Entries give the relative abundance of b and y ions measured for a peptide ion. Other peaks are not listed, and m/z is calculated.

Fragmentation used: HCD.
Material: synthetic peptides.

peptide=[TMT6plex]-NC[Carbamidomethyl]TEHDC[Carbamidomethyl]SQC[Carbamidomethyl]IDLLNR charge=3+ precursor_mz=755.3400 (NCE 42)
175.119 529 y1
289.162 140 y2
344.213 240 b1
402.246 130 y3
436.200 330 b5(2+)
493.714 659 b6(2+)
504.244 300 b2
515.330 749 y4
573.729 130 b7(2+)
605.291 360 b3
617.245 50 b8(2+)
630.357 250 y5
681.274 60 b9(2+)
734.334 999 b4
743.441 160 y6
871.393 90 b5
903.472 180 y7
986.420 80 b6
1031.530 70 y8
1118.562 90 y9
1278.593 50 y10
1393.620 40 y11

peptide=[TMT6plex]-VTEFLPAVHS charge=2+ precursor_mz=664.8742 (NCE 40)
243.109 629 y2
329.239 250 b1
342.177 50 y3
413.214 10 y4
430.286 130 b2
510.267 50 y5
559.329 719 b3
706.397 999 b4
819.481 789 b5
916.534 80 b6
987.571 190 b7
1086.640 20 b8

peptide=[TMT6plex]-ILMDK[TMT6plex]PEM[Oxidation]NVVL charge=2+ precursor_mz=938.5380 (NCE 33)
231.170 40 y2
343.254 340 b1
456.338 170 b2
578.862 20 b6(2+)
587.379 90 b3
643.383 260 b7(2+)
702.406 599 b4
716.901 90 b8(2+)
773.922 519 b9(2+)
817.412 60 y7
823.457 999 b10(2+)
872.991 909 b11(2+)
1059.664 100 b5
1174.670 150 y8
1285.759 20 b7
1289.697 40 y9
1420.738 30 y10
1533.822 60 y11

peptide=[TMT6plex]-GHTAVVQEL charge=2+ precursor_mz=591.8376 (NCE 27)
132.102 90 y1
261.145 70 y2
298.671 240 b4(2+)
348.206 639 b5(2+)
389.203 200 y3
397.740 420 b6(2+)
424.251 50 b2
461.769 869 b7(2+)
488.271 70 y4
525.298 50 b3
526.290 999 b8(2+)
587.340 20 y5
596.335 220 b4
695.404 490 b5
794.472 519 b6
922.531 150 b7
1051.573 10 b8

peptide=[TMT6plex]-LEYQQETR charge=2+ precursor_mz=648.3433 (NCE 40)
175.119 999 y1
276.167 929 y2
343.254 320 b1
405.209 50 y3
472.297 759 b2
533.268 80 y4
635.360 480 b3
661.326 50 y5
763.419 470 b4
824.390 280 y6
891.477 220 b5
953.432 200 y7
1020.520 140 b6

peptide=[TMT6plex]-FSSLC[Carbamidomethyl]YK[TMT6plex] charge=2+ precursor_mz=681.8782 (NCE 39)
376.276 999 y1
377.239 639 b1
464.271 509 b2
539.339 509 y2
551.303 659 b3
664.387 400 b4
699.370 619 y3
812.454 220 y4
824.417 400 b5
899.486 200 y5
986.518 360 y6

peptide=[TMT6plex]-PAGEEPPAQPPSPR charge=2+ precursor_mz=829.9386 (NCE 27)
175.119 23 y1
272.172 45 y2
398.260 227 b2
455.282 91 b3
553.309 386 y5
584.324 295 b4
681.368 45 y6
713.367 999 b5
810.419 45 b6
849.458 68 y8
946.510 954 y9
978.509 45 b8
1075.553 159 y10
1106.568 363 b9
1204.596 23 y11
1261.617 91 y12
1332.654 23 y13
1387.706 23 b12

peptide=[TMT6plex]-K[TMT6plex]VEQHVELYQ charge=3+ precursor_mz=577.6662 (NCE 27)
147.076 505 y1
310.140 419 y2
408.273 11 b3(2+)
423.224 54 y3
472.302 43 b4(2+)
540.832 322 b5(2+)
552.266 21 y4
590.366 333 b6(2+)
654.887 880 b7(2+)
711.429 999 b8(2+)
792.961 387 b9(2+)
815.539 11 b3

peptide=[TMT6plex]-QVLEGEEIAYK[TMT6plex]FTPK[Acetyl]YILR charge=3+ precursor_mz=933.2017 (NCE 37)
120.081 20 imm(F)
175.119 80 y1
358.229 90 b1
457.297 70 b2
570.381 50 b3
699.424 50 b4
718.945 30 y9(2+)
756.445 20 b5
800.477 30 y10(2+)
831.509 60 y6
835.995 30 y11(2+)
859.990 30 b11(2+)
885.488 30 b6
892.537 30 y12(2+)
932.556 230 y7
933.524 999 b12(2+)
957.059 20 y13(2+)
984.048 40 b13(2+)
1014.531 40 b7
1050.091 30 y15(2+)
1079.625 30 y8
1114.612 20 y16(2+)
1117.627 20 b15(2+)
1127.615 20 b8
1171.154 30 y17(2+)
1198.652 20 b9
1220.688 20 y18(2+)
1312.243 20 b18(2+)
1436.883 10 y9

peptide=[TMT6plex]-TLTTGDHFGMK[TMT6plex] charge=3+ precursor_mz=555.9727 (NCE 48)
331.218 929 b1
376.276 699 y1
424.736 20 y5(2+)
444.302 669 b2
478.256 110 b7(2+)
507.316 220 y2
545.350 430 b3
564.338 919 y3
580.301 10 b9(2+)
646.397 160 b4
703.419 200 b5
711.406 360 y4
818.446 999 b6
848.465 20 y5

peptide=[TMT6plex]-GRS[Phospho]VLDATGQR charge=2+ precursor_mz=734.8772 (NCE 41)
175.119 509 y1
287.192 70 b1
303.178 30 y2
360.199 80 y3
411.725 10 b5(2+)
443.293 160 b2
461.247 50 y4
469.239 60 b6(2+)
532.284 999 y5
647.311 70 y6
709.360 10 b4
760.395 60 y7
859.463 110 y8
937.471 30 b6

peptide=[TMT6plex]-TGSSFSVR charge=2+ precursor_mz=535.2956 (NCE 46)
175.119 999 y1
274.187 80 y2
331.218 110 b1
361.219 60 y3
388.239 60 b2
475.271 180 b3
508.288 50 y4
562.303 490 b4
595.320 40 y5
709.372 230 b5
739.373 80 y7
796.404 140 b6

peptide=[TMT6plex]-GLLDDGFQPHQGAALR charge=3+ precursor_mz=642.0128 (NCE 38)
175.119 638 y1
287.192 191 b1
288.203 85 y2
359.240 106 y3
376.712 829 y7(2+)
400.276 553 b2
425.238 446 y8(2+)
430.277 85 y4
487.299 829 y5
513.360 425 b3
591.312 21 y11(2+)
615.357 786 y6
628.387 446 b4
655.341 42 b10(2+)
743.414 510 b5
747.881 21 b12(2+)
752.416 340 y7
783.399 42 b13(2+)
800.435 999 b6
849.469 999 y8
947.504 319 b7
977.528 42 y9
1075.562 213 b8

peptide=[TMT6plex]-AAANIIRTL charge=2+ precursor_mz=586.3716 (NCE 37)
132.102 50 y1
233.150 180 y2
301.207 290 b1
389.251 110 y3
443.282 180 b3
470.301 589 b7(2+)
502.335 60 y4
520.824 130 b8(2+)
557.324 999 b4
615.419 60 y5
670.409 899 b5
729.462 80 y6
783.493 230 b6
800.499 360 y7
871.536 280 y8